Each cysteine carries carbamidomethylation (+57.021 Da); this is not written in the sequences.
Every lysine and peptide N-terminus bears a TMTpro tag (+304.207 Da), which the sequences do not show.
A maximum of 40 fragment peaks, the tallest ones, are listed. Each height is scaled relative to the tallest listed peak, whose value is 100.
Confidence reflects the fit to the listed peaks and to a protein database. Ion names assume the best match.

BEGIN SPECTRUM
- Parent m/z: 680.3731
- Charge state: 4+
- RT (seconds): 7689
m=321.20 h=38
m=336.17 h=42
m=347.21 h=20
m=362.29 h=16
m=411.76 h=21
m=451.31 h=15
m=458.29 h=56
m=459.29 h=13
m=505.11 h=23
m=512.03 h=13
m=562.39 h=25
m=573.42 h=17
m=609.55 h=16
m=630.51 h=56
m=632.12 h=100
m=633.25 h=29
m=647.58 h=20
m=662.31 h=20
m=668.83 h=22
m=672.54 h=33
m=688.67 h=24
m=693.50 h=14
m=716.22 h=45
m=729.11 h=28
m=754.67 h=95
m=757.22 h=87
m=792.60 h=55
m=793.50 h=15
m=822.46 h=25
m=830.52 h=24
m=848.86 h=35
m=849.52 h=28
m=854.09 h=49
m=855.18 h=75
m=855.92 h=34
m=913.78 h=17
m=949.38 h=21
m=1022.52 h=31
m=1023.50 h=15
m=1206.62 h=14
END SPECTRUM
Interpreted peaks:
m/z 458.29: y4+
m/z 573.42: y5+ +N[+0.9840]
m/z 830.52: y7+ +QE
m/z 632.12: y8++ +K
m/z 688.67: y9++ +L
m/z 757.22: y10++ +H
m/z 505.11: y10+++
m/z 792.60: y11++ +A
m/z 913.78: y13++ +EI
m/z 609.55: y13+++
m/z 949.38: y14++ +A
m/z 562.39: b2+ +EQ
m/z 693.50: b3+ +M
m/z 347.21: b3++
m/z 822.46: b4+ +E
m/z 411.76: b4++
m/z 1022.52: b6+ +AE
m/z 512.03: b6++
m/z 1206.62: b8+ +IA
m/z 672.54: b9++ +H
m/z 729.11: b10++ +L
m/z 630.51: b11+++ +K
m/z 716.22: b13+++ +QE
m/z 754.67: b14+++ +N[+0.9840]
m/z 848.86: y12++ or b17+++
m/z 459.29: y4+ isotope
m/z 1023.50: b6+ isotope
Hits:
* EQMEAEIAHLKQEN[+0.9840]GILR (95%)
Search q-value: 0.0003 | Source protein: Kinectin (KTN1, Q86UP2) | Position in protein: 413-430 | Species: Homo sapiens | Precursor neutral mass: 2717.463 Da | Order not shown by the fragments: E1-Q2, Q12-E13, G15-R18

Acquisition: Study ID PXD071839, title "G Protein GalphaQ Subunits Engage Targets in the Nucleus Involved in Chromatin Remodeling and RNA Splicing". The sample was prepared from Homo sapiens. Biotin labeling (500 µM, 1 h), streptavidin pulldown, on-bead trypsin digestion, TMT10plex labeling, high-pH reversed-phase fractionation into 8 fractions; nano-LC C18 on Orbitrap Fusion with multinotch SPS-MS3; Proteome Discoverer 2.4. Sample conditions: strain: HEK293A; material: cells; extract: streptavidin pulldown of biotinylated proteins; multiplexed conditions: Galphaq(Q209L)-TurboID, Galphaq(wild type)-TurboID, TurboID-CaaX control. Digestion was done with trypsin. Precursors were fragmented using CID; instrument: Orbitrap Fusion. Fragment masses are of low resolution, good to about 0.5 m/z.